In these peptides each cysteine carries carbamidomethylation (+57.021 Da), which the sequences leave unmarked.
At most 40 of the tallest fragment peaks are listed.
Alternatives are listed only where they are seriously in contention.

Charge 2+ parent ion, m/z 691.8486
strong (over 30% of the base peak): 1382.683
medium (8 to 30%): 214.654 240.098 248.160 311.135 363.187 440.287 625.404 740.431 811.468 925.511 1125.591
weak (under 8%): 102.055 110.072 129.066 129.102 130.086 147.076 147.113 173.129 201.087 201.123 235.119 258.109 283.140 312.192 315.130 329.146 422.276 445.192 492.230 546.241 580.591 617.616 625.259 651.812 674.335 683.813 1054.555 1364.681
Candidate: EQAENAN[+0.9840]GKPPVK (firm)
Elemental formula: C58H95N17O22 | Intensity explained: 70% | Backbone bonds with an ion: 8 of 12 | From protein: NEDD8-conjugating enzyme Ubc12 (LOC104221151, A0A1U7W874) | Precursor neutral mass: 1381.683 Da | Stretches of unproven order: E1-Q2, G8-K9, P10-V12
Identified fragments: 102.055 -> a_1; 129.102 -> y_1-H2O; 130.086 -> y_1-NH3; 147.113 -> y_1; 240.098 -> b_2-H2O; 258.109 -> b_2; 311.135 -> b_3-H2O; 315.130 -> AEN internal; 329.146 -> b_3; 422.276 -> y_4-H2O; 440.287 -> y_4; 625.259 -> b_6-H2O; 625.404 -> y_6; 740.431 -> y_7; 811.468 -> y_8; 925.511 -> y_9; 1054.555 -> y_10; 1125.591 -> y_11; 1382.683 -> parent

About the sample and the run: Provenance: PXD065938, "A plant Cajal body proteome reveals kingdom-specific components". The sample was sourced from Nicotiana benthamiana. The digesting enzyme was trypsin. The peak lists were processed by MaxQuant, which moves fragments of known charge to their 1+ m/z.